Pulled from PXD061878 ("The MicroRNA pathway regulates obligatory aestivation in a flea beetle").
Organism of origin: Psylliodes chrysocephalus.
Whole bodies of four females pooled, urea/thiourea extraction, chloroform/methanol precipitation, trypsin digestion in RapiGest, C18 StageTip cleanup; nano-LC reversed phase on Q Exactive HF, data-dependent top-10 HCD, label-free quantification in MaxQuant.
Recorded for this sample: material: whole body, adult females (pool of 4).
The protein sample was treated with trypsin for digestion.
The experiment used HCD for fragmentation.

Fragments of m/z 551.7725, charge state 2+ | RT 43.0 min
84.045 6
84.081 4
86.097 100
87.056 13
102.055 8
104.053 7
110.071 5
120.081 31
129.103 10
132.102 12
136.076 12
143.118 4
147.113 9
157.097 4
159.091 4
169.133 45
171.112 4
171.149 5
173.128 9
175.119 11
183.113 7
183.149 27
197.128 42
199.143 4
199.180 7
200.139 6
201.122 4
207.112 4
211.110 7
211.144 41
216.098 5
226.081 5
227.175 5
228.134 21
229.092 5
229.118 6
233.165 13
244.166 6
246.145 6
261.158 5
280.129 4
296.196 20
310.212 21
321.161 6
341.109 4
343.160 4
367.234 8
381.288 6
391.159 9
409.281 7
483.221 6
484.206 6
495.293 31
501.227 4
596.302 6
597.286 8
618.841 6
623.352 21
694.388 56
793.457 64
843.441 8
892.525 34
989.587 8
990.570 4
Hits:
1. LNTN(+0.98)GIENNL [70%]
2. something else [30%]
Measured neutral mass: 1101.530 Da
Marked peaks:
mz,ion
132.10,y1
246.15,y2
228.13,b2
501.23,b5
229.12,y2-NH3
343.16,y3-NH3
211.11,b2-NH3
483.22,b5-H2O
484.21,b5-NH3
596.30,b6-H2O
597.29,b6-NH3
200.14,a2
84.05,Imm-E-H2O
86.10,Imm-L/I
87.06,Imm-N
102.06,Imm-E